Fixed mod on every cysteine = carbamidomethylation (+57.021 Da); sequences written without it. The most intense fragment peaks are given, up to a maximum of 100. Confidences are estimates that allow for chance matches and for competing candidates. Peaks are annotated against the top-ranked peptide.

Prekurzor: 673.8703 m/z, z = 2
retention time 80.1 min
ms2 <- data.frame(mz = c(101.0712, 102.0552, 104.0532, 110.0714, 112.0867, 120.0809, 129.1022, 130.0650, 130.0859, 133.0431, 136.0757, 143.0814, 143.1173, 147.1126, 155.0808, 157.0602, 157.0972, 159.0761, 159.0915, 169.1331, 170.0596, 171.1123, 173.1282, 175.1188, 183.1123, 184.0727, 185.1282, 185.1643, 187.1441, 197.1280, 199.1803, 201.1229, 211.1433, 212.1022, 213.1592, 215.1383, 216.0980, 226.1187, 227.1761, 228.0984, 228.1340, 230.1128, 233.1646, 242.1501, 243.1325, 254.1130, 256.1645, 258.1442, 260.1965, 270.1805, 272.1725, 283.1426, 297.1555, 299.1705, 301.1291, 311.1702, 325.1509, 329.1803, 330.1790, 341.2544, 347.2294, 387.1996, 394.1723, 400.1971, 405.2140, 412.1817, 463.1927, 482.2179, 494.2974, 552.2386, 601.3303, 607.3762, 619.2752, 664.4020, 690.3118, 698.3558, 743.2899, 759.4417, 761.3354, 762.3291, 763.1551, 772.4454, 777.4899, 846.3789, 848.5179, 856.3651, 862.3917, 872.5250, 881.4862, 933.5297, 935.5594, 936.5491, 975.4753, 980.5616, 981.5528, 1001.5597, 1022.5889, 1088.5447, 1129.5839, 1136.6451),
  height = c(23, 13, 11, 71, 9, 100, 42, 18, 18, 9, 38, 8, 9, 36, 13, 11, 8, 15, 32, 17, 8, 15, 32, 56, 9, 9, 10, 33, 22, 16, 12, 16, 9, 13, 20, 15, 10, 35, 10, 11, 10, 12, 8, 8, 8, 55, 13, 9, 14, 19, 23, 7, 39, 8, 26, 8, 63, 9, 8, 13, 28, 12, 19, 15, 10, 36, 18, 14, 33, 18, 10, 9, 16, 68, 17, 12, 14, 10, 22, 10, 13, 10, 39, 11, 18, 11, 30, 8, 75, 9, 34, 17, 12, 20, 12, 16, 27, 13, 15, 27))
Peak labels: y1 (147.1126), y2 (260.1965), y3 (347.2294), y4 (494.2974), y5 (607.3762), y6 (664.4020), y7 (777.4899), y8 (848.5179), y9 (935.5594), y10 (1022.5889), b3 (254.1130), b4 (325.1509), b5 (412.1817), y1-H2O (129.1022), y1-NH3 (130.0859), b5-H2O (394.1723), b7-H2O (552.2386), a2 (155.0808), a3 (226.1187), a4 (297.1555), internal AAS-H2O (212.1022), internal AAS (230.1128), internal AIG (242.1501), internal SAIG (329.1803), internal GLFS (405.2140), immonium Q (101.0712), immonium F (120.0809)
Proposed sequence: (pyro)-QAAASSAIGLFSIK
Assignment confidence: high, 99%
Chemical formula: C61H99N15O19 | Intensity explained: 40% | Bonds covered: 11 of 13 | Organism: Ovis aries | Measured neutral mass: 1345.726 Da | Order taken from the database: Q1-A3

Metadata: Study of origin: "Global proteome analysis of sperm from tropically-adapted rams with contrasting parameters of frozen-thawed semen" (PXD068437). The specimen is from Ovis aries. Recorded for this sample: strain: hair sheep. Enzymatic digestion was performed using trypsin. Instrument used: Q Exactive Plus.